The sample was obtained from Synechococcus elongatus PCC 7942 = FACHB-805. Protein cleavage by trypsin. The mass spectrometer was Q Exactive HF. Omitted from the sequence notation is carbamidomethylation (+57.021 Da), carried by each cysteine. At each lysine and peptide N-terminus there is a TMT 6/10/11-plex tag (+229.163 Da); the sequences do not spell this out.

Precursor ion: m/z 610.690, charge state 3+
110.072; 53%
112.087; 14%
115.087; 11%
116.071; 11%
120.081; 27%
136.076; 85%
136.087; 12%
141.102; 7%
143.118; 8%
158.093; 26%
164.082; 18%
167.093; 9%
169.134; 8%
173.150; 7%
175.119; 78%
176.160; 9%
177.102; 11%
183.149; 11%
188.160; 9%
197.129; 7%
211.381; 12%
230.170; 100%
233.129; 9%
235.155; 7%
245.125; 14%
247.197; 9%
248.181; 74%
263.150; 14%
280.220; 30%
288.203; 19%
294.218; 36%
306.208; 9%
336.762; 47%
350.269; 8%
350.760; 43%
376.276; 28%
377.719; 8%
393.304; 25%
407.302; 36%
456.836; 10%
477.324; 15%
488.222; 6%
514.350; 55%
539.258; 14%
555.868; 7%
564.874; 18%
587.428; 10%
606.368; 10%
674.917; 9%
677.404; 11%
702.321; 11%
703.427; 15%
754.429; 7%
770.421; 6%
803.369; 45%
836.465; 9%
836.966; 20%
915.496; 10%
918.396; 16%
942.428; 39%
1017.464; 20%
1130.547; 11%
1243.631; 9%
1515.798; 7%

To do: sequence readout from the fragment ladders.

A precursor at m/z 610.690 with charge 3+ means a neutral mass of 1829.048 Da.

The y ladder begins at 19.018 (water plus a proton) and is read from the C-terminus:
y1 175.119: +156.101 = R
y? 539.258: +364.139 = residues not identified by this step
y? 702.321: +163.063 = Y
y? 803.369: +101.048 = T
y? 918.396: +115.027 = D
y? 1017.464: +99.068 = V
y? 1130.547: +113.083 = L/I
y? 1243.631: +113.084 = L/I
From the final y ion to the full peptide (MH+): 586.42 = K(+229.16) with the terminal +229.16

Reading, N- to C-terminus: KLLVDTY<gap 364.139>R (unresolved stretches are given as masses). Each L may be isoleucine.

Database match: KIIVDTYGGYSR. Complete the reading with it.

GGYS weighs 364.138, for the gap of 364.139.
Peptide mass: 1829.045 Da (calculated).

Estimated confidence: 99%
Identified fragments:
* 230.170 = tag ion
* 136.076 = immonium Y
* 175.119 = y1
* 514.350 = b5^2
* 803.369 = y7
* 350.760 = b2^2
* 407.302 = b3^2
* 294.218 = b1^2
* 158.093 = y1-NH3
* 1017.464 = y9
* 564.874 = b6^2
* 918.396 = y8
* 703.427 = b9^2
* 245.125 = y2-NH3
* 112.087 = immonium R-NH3
* 539.258 = y5
* 1130.547 = y10
* 702.321 = y6
* 456.836 = b4^2
* 587.428 = b1
* 674.917 = b8^2
* 1243.631 = y11
* 555.868 = b6-H2O^2